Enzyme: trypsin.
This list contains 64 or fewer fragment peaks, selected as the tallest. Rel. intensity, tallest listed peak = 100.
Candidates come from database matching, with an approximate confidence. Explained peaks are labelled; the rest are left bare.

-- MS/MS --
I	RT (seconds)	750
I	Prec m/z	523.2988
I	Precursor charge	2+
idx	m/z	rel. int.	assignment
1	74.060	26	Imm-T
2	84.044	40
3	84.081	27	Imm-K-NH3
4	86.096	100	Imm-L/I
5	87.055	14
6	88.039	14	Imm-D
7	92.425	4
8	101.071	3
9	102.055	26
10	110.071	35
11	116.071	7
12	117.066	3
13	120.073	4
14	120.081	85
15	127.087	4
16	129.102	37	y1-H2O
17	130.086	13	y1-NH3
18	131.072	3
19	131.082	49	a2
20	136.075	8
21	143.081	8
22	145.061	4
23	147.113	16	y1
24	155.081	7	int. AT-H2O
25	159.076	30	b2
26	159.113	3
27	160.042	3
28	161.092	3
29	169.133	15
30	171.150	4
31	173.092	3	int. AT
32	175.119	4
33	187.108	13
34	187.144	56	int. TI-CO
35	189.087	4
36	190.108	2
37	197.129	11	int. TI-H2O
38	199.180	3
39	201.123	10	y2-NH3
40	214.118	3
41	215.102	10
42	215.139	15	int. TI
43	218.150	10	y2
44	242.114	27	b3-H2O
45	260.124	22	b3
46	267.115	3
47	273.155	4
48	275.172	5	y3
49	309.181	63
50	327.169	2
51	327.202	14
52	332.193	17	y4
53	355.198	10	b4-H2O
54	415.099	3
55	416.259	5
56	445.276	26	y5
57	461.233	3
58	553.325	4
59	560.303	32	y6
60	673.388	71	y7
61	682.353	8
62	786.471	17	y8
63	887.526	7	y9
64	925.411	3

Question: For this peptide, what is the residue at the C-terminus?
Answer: It is lysine (K).

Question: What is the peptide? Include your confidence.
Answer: SATIIDLGGAK - near certain

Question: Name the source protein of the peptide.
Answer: prephenate dehydrogenase (B0X41_07195, A0AB36KB77, Helicobacter pylori), residues 84 to 94; it is shared, with other genes numbering 31.

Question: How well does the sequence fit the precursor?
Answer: The expected m/z is 523.2980, making the error +1.5 ppm.

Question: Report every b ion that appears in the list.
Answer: b2 and b3.